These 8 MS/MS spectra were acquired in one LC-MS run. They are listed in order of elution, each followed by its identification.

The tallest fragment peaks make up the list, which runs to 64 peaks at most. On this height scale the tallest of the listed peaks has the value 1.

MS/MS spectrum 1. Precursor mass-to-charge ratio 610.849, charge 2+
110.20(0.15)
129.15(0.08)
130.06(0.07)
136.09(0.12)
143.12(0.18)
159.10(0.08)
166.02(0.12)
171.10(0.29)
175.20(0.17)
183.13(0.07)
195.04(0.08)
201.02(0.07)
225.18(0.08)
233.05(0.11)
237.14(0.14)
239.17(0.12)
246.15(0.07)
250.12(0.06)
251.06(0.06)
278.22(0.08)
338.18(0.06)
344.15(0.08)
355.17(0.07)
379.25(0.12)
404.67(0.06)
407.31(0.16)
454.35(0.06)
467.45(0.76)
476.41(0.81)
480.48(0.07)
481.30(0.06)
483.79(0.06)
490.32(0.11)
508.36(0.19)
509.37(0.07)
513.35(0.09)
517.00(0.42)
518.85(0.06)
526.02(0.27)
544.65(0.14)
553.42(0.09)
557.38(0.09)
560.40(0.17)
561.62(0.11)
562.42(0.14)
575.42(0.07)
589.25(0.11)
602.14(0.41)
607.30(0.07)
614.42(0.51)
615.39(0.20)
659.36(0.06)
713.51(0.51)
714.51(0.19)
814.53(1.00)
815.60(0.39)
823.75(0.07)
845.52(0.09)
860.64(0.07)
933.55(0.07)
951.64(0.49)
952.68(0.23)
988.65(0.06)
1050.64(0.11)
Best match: AVVHTVGPVWR
Confidence: 0.99
Modified residues: none; Monoisotopic mass: 1219.6826 Da
Labelled peaks: imm. H 110.20 | a(2) 143.12 | imm. W 159.10 | b(2) 171.10 | y(1) 175.20 | y(2)-NH3 344.15 | a(4) 379.25 | b(4) 407.31 | y(8)-H2O++ 467.45 | y(8)++ 476.41 | b(5)-H2O 490.32 | b(5) 508.36 | b(5) isotope 509.37 | y(9)-H2O++ 517.00 | y(9)++ 526.02 | y(4) 557.38 | y(10)++ 575.42 | p-H2O++ 602.14 | b(6) 607.30 | y(5) 614.42 | y(5) isotope 615.39 | y(6) 713.51 | y(6) isotope 714.51 | y(7) 814.53 | y(7) isotope 815.60 | b(9) 860.64 | y(8)-H2O 933.55 | y(8) 951.64 | y(8) isotope 952.68 | y(9) 1050.64

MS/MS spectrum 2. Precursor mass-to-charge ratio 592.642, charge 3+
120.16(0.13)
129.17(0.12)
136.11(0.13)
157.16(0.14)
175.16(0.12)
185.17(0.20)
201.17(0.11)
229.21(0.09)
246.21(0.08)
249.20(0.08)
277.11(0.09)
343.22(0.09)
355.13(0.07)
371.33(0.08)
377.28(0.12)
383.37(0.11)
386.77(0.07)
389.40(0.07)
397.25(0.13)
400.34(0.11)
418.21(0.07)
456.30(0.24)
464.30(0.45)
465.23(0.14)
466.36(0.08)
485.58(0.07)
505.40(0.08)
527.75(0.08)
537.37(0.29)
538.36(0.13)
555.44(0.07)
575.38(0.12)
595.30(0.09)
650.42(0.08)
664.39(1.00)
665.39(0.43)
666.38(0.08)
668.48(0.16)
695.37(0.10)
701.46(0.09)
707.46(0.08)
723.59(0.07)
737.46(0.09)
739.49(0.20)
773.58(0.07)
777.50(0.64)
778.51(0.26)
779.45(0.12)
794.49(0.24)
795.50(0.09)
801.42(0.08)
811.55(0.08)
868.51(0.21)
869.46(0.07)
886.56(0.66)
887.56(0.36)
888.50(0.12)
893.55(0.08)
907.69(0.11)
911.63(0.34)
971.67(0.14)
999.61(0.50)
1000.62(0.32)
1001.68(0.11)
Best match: KVLDVGCGGGILAESMAR
Confidence: 0.90
Labelled peaks: y(1)-H2O 157.16 | y(1) 175.16 | y(2) 246.21 | y(3) 377.28 | b(8)++ 386.77 | y(7)++ 389.40 | b(4) 456.30 | y(4) 464.30 | y(4) isotope 465.23 | b(5)-H2O 537.37 | b(5) 555.44 | y(5)-H2O 575.38 | y(6) 664.39 | y(6) isotope 665.39 | y(7) 777.50 | y(7) isotope 778.51 | b(17)++ 801.42 | b(10)-H2O 868.51 | b(10) 886.56 | b(10) isotope 887.56 | b(11) 999.61 | b(11) isotope 1000.62

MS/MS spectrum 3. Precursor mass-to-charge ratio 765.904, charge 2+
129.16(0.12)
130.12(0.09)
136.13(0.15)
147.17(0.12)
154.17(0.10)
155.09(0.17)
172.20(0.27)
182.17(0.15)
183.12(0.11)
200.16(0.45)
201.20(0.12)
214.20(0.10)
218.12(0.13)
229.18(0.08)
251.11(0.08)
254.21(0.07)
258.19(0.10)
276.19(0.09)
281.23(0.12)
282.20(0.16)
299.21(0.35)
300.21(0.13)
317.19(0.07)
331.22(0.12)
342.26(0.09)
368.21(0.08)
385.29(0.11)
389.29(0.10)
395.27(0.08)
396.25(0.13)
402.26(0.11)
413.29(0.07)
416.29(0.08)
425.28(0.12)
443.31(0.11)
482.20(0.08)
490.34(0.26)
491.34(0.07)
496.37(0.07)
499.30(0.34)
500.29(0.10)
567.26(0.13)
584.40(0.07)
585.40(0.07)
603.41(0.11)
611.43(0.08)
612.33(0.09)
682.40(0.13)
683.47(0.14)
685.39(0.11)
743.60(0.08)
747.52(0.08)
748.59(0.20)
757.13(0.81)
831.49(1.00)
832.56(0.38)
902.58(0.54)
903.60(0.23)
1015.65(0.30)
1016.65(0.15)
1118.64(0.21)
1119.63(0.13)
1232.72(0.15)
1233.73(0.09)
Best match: QAVNCLAPMITLEK
Confidence: 0.90
Labelled peaks: y(1)-H2O 129.16 | y(1) 147.17 | a(2) 172.20 | b(2)-H2O 182.17 | b(2) 200.16 | y(2)-H2O 258.19 | y(2) 276.19 | b(3)-H2O 281.23 | b(3)-NH3 282.20 | b(3) 299.21 | a(4) 385.29 | y(3) 389.29 | b(4)-H2O 395.27 | b(4)-NH3 396.25 | b(4) 413.29 | y(7)++ 416.29 | y(4) 490.34 | y(4) isotope 491.34 | b(5)-NH3 499.30 | b(5)-NH3 isotope 500.29 | y(5) 603.41 | b(6)-H2O 611.43 | b(6)-NH3 612.33 | b(7)-H2O 682.40 | b(7)-NH3 683.47 | p-H2O++ 757.13 | y(7) 831.49 | y(7) isotope 832.56 | y(8) 902.58 | y(8) isotope 903.60 | y(9) 1015.65 | y(9) isotope 1016.65 | y(10) 1118.64 | y(10) isotope 1119.63 | y(11) 1232.72 | y(11) isotope 1233.73

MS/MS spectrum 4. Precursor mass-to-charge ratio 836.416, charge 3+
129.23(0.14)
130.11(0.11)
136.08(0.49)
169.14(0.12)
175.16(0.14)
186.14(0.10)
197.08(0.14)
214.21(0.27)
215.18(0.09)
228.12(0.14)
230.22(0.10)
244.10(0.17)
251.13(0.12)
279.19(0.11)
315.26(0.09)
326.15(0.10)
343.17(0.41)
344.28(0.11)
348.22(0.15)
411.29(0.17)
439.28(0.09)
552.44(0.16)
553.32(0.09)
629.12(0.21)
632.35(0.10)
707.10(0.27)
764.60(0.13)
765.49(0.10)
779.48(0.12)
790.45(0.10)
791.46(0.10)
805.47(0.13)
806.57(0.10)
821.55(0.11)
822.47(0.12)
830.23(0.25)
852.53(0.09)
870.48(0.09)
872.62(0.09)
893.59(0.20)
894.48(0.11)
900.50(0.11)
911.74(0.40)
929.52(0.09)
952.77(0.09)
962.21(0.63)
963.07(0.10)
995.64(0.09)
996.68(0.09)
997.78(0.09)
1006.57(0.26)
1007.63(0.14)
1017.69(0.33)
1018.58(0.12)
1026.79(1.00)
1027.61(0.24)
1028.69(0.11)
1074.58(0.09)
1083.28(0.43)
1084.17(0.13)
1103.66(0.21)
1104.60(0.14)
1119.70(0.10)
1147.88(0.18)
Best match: VNEIETYMDGVHLICTTAKVDR
Confidence: 0.90
Labelled peaks: imm. Y 136.08 | y(1) 175.16 | a(2) 186.14 | b(2)-NH3 197.08 | b(2) 214.21 | a(3) 315.26 | b(3)-NH3 326.15 | b(3) 343.17 | b(4)-NH3 439.28 | y(11)++ 629.12 | y(13)++ 707.10 | y(14)++ 764.60 | y(7) 790.45 | y(15)++ 830.23 | y(8) 893.59 | y(8) isotope 894.48 | y(16)++ 911.74 | y(17)++ 962.21 | y(9) 1006.57 | y(9) isotope 1007.63 | y(18)-H2O++ 1017.69 | y(18)++ 1026.79 | y(19)++ 1083.28 | y(10) 1119.70 | y(20)++ 1147.88

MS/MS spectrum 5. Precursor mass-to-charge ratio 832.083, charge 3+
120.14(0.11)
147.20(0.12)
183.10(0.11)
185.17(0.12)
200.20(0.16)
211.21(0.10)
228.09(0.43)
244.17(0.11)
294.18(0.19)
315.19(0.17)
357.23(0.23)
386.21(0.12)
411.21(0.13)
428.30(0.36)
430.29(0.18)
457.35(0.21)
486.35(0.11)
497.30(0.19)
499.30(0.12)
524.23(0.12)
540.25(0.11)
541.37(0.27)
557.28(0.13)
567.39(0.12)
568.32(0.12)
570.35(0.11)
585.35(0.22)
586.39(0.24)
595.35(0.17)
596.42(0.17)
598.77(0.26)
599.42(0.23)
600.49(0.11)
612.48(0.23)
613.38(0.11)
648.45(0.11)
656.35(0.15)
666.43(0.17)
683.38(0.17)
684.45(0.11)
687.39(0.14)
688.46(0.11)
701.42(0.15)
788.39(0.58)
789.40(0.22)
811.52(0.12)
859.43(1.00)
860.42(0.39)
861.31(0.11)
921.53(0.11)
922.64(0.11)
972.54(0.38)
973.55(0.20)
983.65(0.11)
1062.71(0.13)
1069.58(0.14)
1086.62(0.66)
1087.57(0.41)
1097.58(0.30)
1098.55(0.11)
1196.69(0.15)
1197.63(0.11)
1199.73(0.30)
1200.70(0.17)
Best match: LNEALAAQGDNVVINLASDEYFK
Confidence: 0.99
Modified residues: none; Monoisotopic mass: 2493.2387 Da
Labelled peaks: imm. F 120.14 | y(1) 147.20 | a(2) 200.20 | b(2)-NH3 211.21 | b(2) 228.09 | y(2) 294.18 | b(3) 357.23 | b(4)-NH3 411.21 | b(4) 428.30 | y(7)++ 430.29 | y(3) 457.35 | b(5) 541.37 | y(4)-H2O 568.32 | y(4) 586.39 | b(6)-NH3 595.35 | b(6) 612.48 | b(6) isotope 613.38 | b(13)++ 648.45 | b(7)-NH3 666.43 | b(7) or y(5)-H2O 683.38 | y(5) 701.42 | y(6) 788.39 | y(6) isotope 789.40 | b(8) 811.52 | y(7) 859.43 | y(7) isotope 860.42 | y(8) 972.54 | y(8) isotope 973.55 | b(10) 983.65 | y(20)++ or y(9)-NH3 1069.58 | y(9) 1086.62 | y(9) isotope 1087.57 | b(11) 1097.58 | b(11) isotope 1098.55 | b(12) 1196.69 | b(12) isotope 1197.63 | y(10) 1199.73 | y(10) isotope 1200.70

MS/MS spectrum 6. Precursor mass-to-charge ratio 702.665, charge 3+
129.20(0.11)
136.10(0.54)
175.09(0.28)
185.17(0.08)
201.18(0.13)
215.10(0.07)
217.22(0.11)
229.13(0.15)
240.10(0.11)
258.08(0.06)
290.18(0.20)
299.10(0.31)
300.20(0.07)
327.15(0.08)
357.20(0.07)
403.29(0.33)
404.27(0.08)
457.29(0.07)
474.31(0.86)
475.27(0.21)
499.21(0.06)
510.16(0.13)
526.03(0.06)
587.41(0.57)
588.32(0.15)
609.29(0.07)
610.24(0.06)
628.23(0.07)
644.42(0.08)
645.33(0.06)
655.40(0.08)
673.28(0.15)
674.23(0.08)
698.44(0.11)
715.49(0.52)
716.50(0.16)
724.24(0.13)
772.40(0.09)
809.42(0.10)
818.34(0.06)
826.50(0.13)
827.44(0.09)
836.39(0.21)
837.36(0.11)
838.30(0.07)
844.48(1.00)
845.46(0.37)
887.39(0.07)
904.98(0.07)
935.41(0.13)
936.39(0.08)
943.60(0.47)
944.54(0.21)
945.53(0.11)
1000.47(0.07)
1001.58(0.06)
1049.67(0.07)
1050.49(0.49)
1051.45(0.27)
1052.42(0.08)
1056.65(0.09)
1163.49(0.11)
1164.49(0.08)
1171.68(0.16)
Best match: YYGGCEYVDIVEQLAIDR
Confidence: 0.90
Labelled peaks: imm. Y 136.10 | y(1) 175.09 | y(2) 290.18 | a(2) 299.10 | b(2) 327.15 | y(3) 403.29 | y(3) isotope 404.27 | y(4)-NH3 457.29 | y(4) 474.31 | y(4) isotope 475.27 | y(5) 587.41 | y(5) isotope 588.32 | b(6)-H2O 655.40 | b(6) 673.28 | b(6) isotope 674.23 | y(6)-NH3 698.44 | y(6) 715.49 | y(6) isotope 716.50 | b(7)-H2O 818.34 | y(7)-H2O 826.50 | b(7) 836.39 | b(7) isotope 837.36 | y(7) 844.48 | y(7) isotope 845.46 | b(8) 935.41 | b(8) isotope 936.39 | y(8) 943.60 | y(8) isotope 944.54 | b(9) 1050.49 | b(9) isotope 1051.45 | y(9) 1056.65 | b(10) 1163.49 | b(10) isotope 1164.49 | y(10) 1171.68

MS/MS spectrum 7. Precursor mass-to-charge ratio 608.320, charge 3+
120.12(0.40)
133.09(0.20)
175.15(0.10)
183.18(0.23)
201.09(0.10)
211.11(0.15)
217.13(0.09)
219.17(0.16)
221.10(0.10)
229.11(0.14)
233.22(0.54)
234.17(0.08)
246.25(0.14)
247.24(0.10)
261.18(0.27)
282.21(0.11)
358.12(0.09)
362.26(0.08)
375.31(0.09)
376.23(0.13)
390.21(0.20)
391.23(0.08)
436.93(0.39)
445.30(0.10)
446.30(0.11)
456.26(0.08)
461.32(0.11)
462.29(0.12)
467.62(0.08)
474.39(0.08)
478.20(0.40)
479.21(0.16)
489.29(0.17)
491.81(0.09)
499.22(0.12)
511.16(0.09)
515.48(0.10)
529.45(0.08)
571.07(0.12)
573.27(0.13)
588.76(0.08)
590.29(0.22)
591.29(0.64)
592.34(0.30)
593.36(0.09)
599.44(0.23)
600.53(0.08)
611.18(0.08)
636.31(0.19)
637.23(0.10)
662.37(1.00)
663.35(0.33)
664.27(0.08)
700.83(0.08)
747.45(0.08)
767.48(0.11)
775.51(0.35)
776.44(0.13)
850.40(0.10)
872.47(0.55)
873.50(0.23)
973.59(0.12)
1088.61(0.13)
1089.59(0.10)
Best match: FIEVFVDTPLAICEAR
Confidence: 0.90
Labelled peaks: imm. F 120.12 | y(1) 175.15 | y(2)-NH3 229.11 | a(2) 233.22 | y(2) 246.25 | b(2) 261.18 | a(3) 362.26 | y(3) 375.31 | b(3) 390.21 | y(8)++ 436.93 | y(4) 478.20 | y(4) isotope 479.21 | b(4) 489.29 | y(5)-H2O 573.27 | y(5) 591.29 | y(5) isotope 592.34 | b(5) 636.31 | b(5) isotope 637.23 | y(6) 662.37 | y(6) isotope 663.35 | y(7) 775.51 | y(7) isotope 776.44 | b(7) 850.40 | y(8) 872.47 | y(8) isotope 873.50 | y(9) 973.59 | y(10) 1088.61 | y(10) isotope 1089.59

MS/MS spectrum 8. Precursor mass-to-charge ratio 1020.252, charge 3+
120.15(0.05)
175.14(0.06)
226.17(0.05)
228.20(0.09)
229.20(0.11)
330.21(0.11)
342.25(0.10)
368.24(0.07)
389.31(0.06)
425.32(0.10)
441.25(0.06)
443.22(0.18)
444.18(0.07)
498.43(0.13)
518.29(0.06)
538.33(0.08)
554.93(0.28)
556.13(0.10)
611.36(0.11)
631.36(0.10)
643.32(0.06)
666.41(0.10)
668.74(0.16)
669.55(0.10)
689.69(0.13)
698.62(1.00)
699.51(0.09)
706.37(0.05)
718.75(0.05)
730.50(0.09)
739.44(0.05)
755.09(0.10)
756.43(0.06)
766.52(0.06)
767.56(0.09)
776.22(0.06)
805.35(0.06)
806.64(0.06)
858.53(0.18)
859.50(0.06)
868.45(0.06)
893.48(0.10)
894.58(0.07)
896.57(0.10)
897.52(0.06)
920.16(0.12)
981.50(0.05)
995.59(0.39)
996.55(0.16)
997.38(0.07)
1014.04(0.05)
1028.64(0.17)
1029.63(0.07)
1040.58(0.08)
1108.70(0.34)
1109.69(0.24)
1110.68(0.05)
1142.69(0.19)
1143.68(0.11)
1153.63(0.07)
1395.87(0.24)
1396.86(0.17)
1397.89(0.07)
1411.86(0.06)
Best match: VETLKPDIVIIDVDIPGVNGIQVLETLR
Confidence: 0.99
Modified residues: none; Monoisotopic mass: 3057.7326 Da
Labelled peaks: y(1) 175.14 | b(2) 229.20 | b(3) 330.21 | y(3) 389.31 | b(4)-H2O 425.32 | b(4) 443.22 | b(4) isotope 444.18 | b(9)++ 498.43 | y(4) 518.29 | b(10)++ 554.93 | b(11)++ 611.36 | y(5) 631.36 | y(13)++ 698.62 | y(6) 730.50 | y(14)++ 755.09 | b(7)-NH3 766.52 | b(14)++ 776.22 | y(7) 858.53 | y(7) isotope 859.50 | b(8) 896.57 | b(8) isotope 897.52 | b(9) 995.59 | b(9) isotope 996.55 | y(9) 1028.64 | y(9) isotope 1029.63 | b(10) 1108.70 | b(10) isotope 1109.69 | y(10) 1142.69 | y(10) isotope 1143.68 | y(13) 1395.87 | y(13) isotope 1396.86

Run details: The protease here was trypsin. Which instrument and fragmentation? Orbitrap Fusion and HCD. Fragment m/z values are accurate only to about 0.5.